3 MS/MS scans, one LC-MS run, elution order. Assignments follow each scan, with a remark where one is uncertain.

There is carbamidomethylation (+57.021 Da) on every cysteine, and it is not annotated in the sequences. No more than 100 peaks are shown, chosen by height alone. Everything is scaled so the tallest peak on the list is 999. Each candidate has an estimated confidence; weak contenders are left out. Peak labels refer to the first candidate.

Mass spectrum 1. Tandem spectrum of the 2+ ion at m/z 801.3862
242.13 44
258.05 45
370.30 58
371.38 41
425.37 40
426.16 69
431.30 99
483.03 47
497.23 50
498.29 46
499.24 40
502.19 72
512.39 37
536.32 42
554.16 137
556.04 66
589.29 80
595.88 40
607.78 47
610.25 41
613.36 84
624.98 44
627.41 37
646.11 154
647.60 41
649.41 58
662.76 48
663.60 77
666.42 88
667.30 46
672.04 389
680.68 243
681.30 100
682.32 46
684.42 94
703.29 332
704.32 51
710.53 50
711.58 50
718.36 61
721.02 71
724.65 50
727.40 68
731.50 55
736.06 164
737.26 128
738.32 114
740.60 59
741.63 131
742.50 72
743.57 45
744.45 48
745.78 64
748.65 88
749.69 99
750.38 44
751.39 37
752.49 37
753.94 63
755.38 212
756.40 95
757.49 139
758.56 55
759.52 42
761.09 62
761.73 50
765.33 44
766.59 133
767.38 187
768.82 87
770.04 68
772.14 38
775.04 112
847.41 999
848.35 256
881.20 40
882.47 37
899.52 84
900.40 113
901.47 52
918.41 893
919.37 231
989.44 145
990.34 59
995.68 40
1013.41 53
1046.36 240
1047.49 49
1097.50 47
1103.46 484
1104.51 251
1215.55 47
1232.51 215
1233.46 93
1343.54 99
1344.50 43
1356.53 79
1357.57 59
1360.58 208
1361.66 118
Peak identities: 431.30 = y4; 502.19 = y5; 589.29 = y6; 703.29 = y8; 847.41 = y10; 918.41 = y11; 989.44 = y12; 1046.36 = y13; 1103.46 = y14; 1232.51 = y15; 1360.58 = y16; 680.68 = y16(2+); 242.13 = b2; 370.30 = b3; 499.24 = b4; 613.36 = b6; 684.42 = b7; 755.38 = b8; 899.52 = b10; 1013.41 = b12; 1356.53 = b16; 900.40 = y11-H2O; 1215.55 = y15-NH3; 1343.54 = y16-NH3; 672.04 = y16-H2O(2+); 666.42 = b7-H2O; 727.40 = a8; 704.32 = y8 13C; 756.40 = b8 13C; 848.35 = y10 13C; 919.37 = y11 13C; 990.34 = y12 13C; 1047.49 = y13 13C; 1104.51 = y14 13C; 1233.46 = y15 13C; 1344.50 = y16-NH3 13C; 1357.57 = b16 13C; 1361.66 = y16 13C
Best hit: IQQEGGAAGSGGSAGQAR (firm, 99%)
Calculated monoisotopic mass: 1600.7554 Da | Matched intensity: 62% | Precursor neutral mass: 1600.758 Da | Order taken from the database: I1-Q2, G9-S10, G15-Q16, A17-R18

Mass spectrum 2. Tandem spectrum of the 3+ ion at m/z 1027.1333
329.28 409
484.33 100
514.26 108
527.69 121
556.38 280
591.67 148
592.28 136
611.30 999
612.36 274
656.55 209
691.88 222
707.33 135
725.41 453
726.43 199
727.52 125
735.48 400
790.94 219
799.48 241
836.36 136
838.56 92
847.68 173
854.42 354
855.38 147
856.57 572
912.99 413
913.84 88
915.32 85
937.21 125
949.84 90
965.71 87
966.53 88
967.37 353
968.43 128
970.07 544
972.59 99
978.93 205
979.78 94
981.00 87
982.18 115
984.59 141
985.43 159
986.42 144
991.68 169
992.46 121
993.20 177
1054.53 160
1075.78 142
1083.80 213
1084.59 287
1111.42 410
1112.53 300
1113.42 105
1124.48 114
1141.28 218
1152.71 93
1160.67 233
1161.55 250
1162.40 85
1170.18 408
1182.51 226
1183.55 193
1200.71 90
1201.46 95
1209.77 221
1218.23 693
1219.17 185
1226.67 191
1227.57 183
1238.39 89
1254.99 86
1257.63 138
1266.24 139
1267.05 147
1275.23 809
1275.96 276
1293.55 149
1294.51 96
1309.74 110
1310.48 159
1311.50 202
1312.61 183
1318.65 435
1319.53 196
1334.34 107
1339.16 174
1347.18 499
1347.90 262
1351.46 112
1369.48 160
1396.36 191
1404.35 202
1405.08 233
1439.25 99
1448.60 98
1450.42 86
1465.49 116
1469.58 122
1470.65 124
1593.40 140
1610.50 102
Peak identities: 329.28 = y3; 514.26 = y5; 611.30 = y6; 725.41 = y7; 854.42 = y8; 967.37 = y9; 1054.53 = y10; 1111.42 = y11; 556.38 = y11(2+); 1182.51 = y12; 1311.50 = y13; 1469.58 = y15; 735.48 = y15(2+); 799.48 = y16(2+); 856.57 = y17(2+); 912.99 = y18(2+); 970.07 = y19(2+); 1075.78 = y21(2+); 1218.23 = y24(2+); 1275.23 = y25(2+); 1318.65 = y26(2+); 1347.18 = y27(2+); 1404.35 = y28(2+); 1141.28 = b13; 1610.50 = b17; 707.33 = y7-H2O; 836.36 = y8-H2O; 1238.39 = b14-NH3; 1351.46 = b15-NH3; 612.36 = y6 13C; 726.43 = y7 13C; 855.38 = y8 13C; 968.43 = y9 13C; 1112.53 = y11 13C; 1183.55 = y12 13C; 1312.61 = y13 13C; 1470.65 = y15 13C
Best hit: AGGSNGSNNGNN(-nh3)NNLNQSAEAGSIENPGKPGR (speculative, 30%); else AGGSNGSNNGNNN(-nh3)NLNQSAEAGSIENPGKPGR (speculative, 30%); else AGGSNGSNNGN(-nh3)NNNLNQSAEAGSIENPGKPGR (speculative, 5%)
Precursor neutral mass: 3078.378 Da

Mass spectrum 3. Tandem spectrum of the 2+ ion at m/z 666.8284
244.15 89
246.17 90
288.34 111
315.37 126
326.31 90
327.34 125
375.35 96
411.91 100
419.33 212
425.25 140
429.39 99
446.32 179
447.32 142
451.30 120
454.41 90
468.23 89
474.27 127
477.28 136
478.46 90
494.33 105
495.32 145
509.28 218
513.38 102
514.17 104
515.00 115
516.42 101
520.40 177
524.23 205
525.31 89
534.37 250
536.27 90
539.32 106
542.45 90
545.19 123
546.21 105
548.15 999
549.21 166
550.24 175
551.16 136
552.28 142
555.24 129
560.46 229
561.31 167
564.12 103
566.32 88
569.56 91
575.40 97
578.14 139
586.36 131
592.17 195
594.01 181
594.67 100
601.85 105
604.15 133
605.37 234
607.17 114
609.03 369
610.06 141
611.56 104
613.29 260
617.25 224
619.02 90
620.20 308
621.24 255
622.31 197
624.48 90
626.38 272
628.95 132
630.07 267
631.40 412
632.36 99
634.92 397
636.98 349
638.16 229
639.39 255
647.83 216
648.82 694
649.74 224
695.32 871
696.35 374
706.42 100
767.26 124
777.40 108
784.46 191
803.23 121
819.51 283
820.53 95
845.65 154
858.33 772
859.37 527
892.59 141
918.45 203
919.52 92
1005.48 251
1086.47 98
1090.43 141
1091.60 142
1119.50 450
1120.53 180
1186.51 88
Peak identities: 451.30 = y4; 548.15 = y5; 695.32 = y6; 858.33 = y7; 1005.48 = y8; 1119.50 = y9; 474.27 = b4; 784.46 = b6; 549.21 = y5 13C; 696.35 = y6 13C; 859.37 = y7 13C; 1120.53 = y9 13C
Best hit: VLNFYFPSCGK selected as M+1 (firm, 99%)
Calculated monoisotopic mass: 1330.6380 Da | Matched intensity: 26% | Precursor neutral mass: 1331.642 Da (M+1 peak) | Order taken from the database: V1-L2, S8-K11

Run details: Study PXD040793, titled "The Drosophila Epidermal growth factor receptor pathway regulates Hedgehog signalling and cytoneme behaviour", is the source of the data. The sample was taken from Drosophila melanogaster. The sample: material: whole larvae; genotype: act-Gal4, Gal80ts > UAS-Ihog-RFP; treatment: RFP-Trap pull-down of Ihog-RFP; time: 18 h transgene expression; extract: RFP-Trap immunoprecipitate. Peptides were generated by digestion with trypsin. Data were collected with CID fragmentation on LTQ Orbitrap Velos. Low-resolution MS/MS; allow 0.5 m/z on fragment masses.